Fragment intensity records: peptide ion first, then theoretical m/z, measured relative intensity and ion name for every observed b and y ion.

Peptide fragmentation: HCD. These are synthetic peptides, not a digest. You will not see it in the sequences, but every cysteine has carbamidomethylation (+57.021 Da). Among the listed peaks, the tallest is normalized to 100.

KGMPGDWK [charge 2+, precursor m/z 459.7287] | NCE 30
147.11, 22 <y1>
186.12, 5 <b2>
301.65, 2 <y5²⁺>
317.16, 25 <b3>
333.19, 100 <y2>
367.17, 1 <y6²⁺>
414.22, 1 <b4>
448.22, 3 <y3>
471.24, 1 <b5>
505.24, 5 <y4>
586.27, 72 <b6>
602.29, 87 <y5>
733.33, 11 <y6>
772.34, 9 <b7>
790.36, 49 <y7>

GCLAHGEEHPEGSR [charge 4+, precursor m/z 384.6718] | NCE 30
175.12, 12 <y1>
218.06, 20 <b2>
273.14, 100 <y5²⁺>
319.17, 35 <y3>
331.14, 7 <b9³⁺>
331.14, 7 <b3>
341.67, 10 <y6²⁺>
378.84, 72 <y10³⁺>
402.51, 33 <y11³⁺>
406.19, 6 <y7²⁺>
440.21, 14 <y12³⁺>
448.22, 45 <y4>
499.22, 53 <y9²⁺>
545.27, 97 <y5>
567.75, 27 <y10²⁺>
603.27, 9 <y11²⁺>
682.33, 7 <y6>
811.37, 3 <y7>
997.43, 11 <y9>

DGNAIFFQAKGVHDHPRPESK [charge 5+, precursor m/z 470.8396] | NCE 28
147.11, 10 <y1>
173.06, 9 <b2>
234.14, 15 <y2>
284.16, 2 <y7³⁺>
287.10, 14 <b3>
357.20, 4 <y6²⁺>
358.14, 8 <b4>
368.18, 2 <y9³⁺>
420.21, 2 <y11³⁺>
425.73, 27 <y7²⁺>
460.24, 3 <y4>
462.91, 5 <y12³⁺>
483.24, 4 <y8²⁺>
486.59, 9 <y13³⁺>
529.28, 19 <y14³⁺>
551.77, 14 <y9²⁺>
578.30, 100 <y15³⁺>
627.32, 52 <y16³⁺>
629.82, 20 <y11²⁺>
630.98, 3 <b17³⁺>
693.87, 7 <y12²⁺>
713.39, 15 <y6>
729.38, 21 <y13²⁺>
750.87, 3 <b14²⁺>
793.41, 7 <y14²⁺>
850.45, 5 <y7>
866.95, 7 <y15²⁺>
940.48, 3 <y16²⁺>
1032.54, 1 <y18²⁺>
1102.54, 2 <b20²⁺>
1102.54, 2 <y9>

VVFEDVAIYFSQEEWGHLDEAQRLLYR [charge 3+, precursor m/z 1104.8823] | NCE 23
175.12, 8 <y1>
199.14, 100 <b2>
338.18, 3 <y2>
346.21, 34 <b3>
460.28, 2 <y7²⁺>
475.26, 26 <b4>
524.80, 12 <y8²⁺>
582.31, 8 <y9²⁺>
590.28, 88 <b5>
638.85, 6 <y10²⁺>
689.35, 65 <b6>
707.38, 7 <y11²⁺>
735.89, 17 <y12²⁺>
760.39, 86 <b7>
828.93, 15 <y13²⁺>
873.47, 53 <b8>
893.46, 11 <y14²⁺>
957.98, 8 <y15²⁺>
1022.01, 8 <y16²⁺>
1036.54, 15 <b9>
1048.59, 9 <y8>
1065.52, 33 <y17²⁺>
1139.06, 41 <y18²⁺>
1183.60, 5 <b10>
1220.59, 82 <y19²⁺>
1277.13, 28 <y20²⁺>
1312.65, 38 <y21²⁺>
1362.18, 7 <y22²⁺>
1419.70, 9 <y23²⁺>

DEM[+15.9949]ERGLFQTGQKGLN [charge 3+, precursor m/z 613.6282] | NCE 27
133.06, 84 <y1>
245.08, 28 <b2>
246.14, 4 <y2>
359.20, 16 <y7²⁺>
367.64, 5 <b6²⁺>
392.11, 7 <b3>
423.23, 8 <y8²⁺>
424.18, 13 <b7²⁺>
431.26, 18 <y4>
496.76, 8 <y9²⁺>
497.72, 20 <b8²⁺>
559.32, 11 <y5>
561.75, 20 <b9²⁺>
612.27, 14 <b10²⁺>
616.34, 77 <y6>
677.26, 5 <b5>
717.39, 100 <y7>
724.39, 14 <y13²⁺>
734.28, 12 <b6>
797.37, 21 <b14²⁺>
797.90, 38 <y14²⁺>
845.45, 24 <y8>
847.36, 72 <b7>
853.91, 37 <b15²⁺>
994.43, 48 <b8>
1122.49, 10 <b9>

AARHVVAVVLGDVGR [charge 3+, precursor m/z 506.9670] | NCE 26
175.12, 2 <y1>
268.16, 6 <b5²⁺>
308.67, 7 <y6²⁺>
317.69, 21 <b6²⁺>
331.21, 20 <y3>
353.21, 63 <b7²⁺>
358.21, 3 <y7²⁺>
402.75, 100 <b8²⁺>
436.24, 5 <b4>
446.24, 9 <y4>
452.28, 44 <b9²⁺>
503.26, 86 <y5>
508.82, 6 <b10²⁺>
535.31, 13 <b5>
616.34, 71 <y6>
634.38, 9 <b6>
705.42, 25 <b7>
715.41, 38 <y7>
804.48, 33 <b8>
814.48, 10 <y8>
885.52, 15 <y9>
903.55, 17 <b9>
984.58, 1 <y10>

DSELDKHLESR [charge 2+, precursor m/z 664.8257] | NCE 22
175.12, 6 <y1>
262.15, 54 <y2>
332.11, 22 <b3>
385.22, 4 <y6²⁺>
391.19, 9 <y3>
442.73, 5 <y7²⁺>
445.19, 14 <b4>
499.27, 22 <y8²⁺>
504.28, 18 <y4>
560.22, 31 <b5>
563.80, 19 <y9²⁺>
607.31, 100 <y10²⁺>
641.34, 62 <y5>
688.31, 12 <b6>
769.43, 29 <y6>
884.46, 28 <y7>
938.46, 7 <b8>
997.54, 8 <y8>
1067.50, 40 <b9>

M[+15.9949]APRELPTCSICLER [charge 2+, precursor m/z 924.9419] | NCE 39
175.12, 72 <y1>
304.16, 6 <y2>
417.25, 9 <y3>
577.28, 6 <y4>
690.36, 9 <y5>
714.36, 6 <b6>
777.39, 14 <y6>
815.91, 24 <y13²⁺>
851.42, 54 <y14²⁺>
937.42, 10 <y7>
1038.47, 10 <y8>
1135.52, 100 <y9>
1248.61, 29 <y10>
1377.65, 20 <y11>

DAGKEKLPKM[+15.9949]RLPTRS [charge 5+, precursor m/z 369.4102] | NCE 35
106.05, 5 <y1>
187.07, 15 <b2>
230.63, 8 <y4²⁺>
262.15, 9 <y2>
287.17, 4 <y5²⁺>
315.17, 15 <b6²⁺>
363.20, 19 <y3>
365.22, 14 <y6²⁺>
367.88, 70 <y9³⁺>
371.71, 2 <b7²⁺>
405.57, 8 <y10³⁺>
438.74, 46 <y7²⁺>
448.27, 10 <y11³⁺>
460.25, 47 <y4>
491.29, 18 <y12³⁺>
494.28, 5 <b13³⁺>
502.79, 25 <y8²⁺>
533.98, 4 <y13³⁺>
551.31, 100 <y9²⁺>
552.99, 14 <y14³⁺>
573.34, 11 <y5>
607.86, 18 <y10²⁺>
671.90, 6 <y11²⁺>
736.42, 7 <y12²⁺>

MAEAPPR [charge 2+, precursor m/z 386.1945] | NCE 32
175.12, 28 <y1>
203.08, 43 <b2>
272.17, 15 <y2>
332.13, 15 <b3>
369.22, 61 <y3>
440.26, 100 <y4>
569.30, 97 <y5>
640.34, 86 <y6>

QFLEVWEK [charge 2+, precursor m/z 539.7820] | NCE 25
147.11, 23 <y1>
276.13, 15 <b2>
276.16, 15 <y2>
345.68, 1 <y5²⁺>
389.22, 7 <b3>
402.22, 40 <y6²⁺>
462.23, 78 <y3>
475.75, 4 <y7²⁺>
518.26, 2 <b4>
561.30, 100 <y4>
617.33, 1 <b5>
690.35, 95 <y5>
803.43, 85 <y6>
932.45, 3 <b7>
950.50, 12 <y7>